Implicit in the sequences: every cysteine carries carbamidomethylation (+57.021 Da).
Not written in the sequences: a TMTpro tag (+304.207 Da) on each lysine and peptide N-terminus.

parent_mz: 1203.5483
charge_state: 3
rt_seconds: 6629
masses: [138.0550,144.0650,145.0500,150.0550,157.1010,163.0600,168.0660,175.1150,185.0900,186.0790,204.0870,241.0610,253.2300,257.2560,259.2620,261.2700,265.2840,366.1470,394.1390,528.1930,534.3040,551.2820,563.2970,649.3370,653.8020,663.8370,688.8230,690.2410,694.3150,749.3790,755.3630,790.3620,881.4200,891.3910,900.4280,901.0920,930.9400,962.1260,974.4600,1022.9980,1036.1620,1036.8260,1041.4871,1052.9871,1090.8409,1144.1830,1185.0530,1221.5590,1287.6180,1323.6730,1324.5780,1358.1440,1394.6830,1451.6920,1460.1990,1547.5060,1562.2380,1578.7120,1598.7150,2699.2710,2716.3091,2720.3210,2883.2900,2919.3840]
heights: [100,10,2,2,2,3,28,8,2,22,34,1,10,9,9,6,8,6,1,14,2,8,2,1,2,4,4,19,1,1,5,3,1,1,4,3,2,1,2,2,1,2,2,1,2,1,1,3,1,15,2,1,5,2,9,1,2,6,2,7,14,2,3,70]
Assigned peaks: 534.3040 y4, 1323.6730 y11, 551.2820 b2 +MD, 1221.5590 b8, 138.0550 oxonium HexNAc fragment, 144.0650 oxonium HexNAc fragment, 168.0660 oxonium HexNAc-2H2O, 186.0790 oxonium HexNAc-H2O, 204.0870 oxonium HexNAc, 528.1930 oxonium Hex2HexNAc, 1041.4871 Y2 3+, 1460.1990 Y1 2+, 2716.3091 Y0, 2919.3840 Y1
Ranking:
1. MDPPCTN(HexNAc2Hex3)TTAPSTYLNNPYVR (90%)
PTMs: an N-glycan of composition HexNAc2Hex3 on N7
Bonds covered: 4 of 20
Neutral mass: 3607.623 Da

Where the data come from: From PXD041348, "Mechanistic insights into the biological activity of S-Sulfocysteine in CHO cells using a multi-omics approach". Organism(s): Cricetulus griseus. Experimental condition: run type: fraction series; strain: CHO-K1 GS; material: cells; extract: tryptic peptides, high pH reversed-phase fraction; fraction: fraction 2. Peptides were produced with trypsin as the protease. Instrument = timsTOF Pro.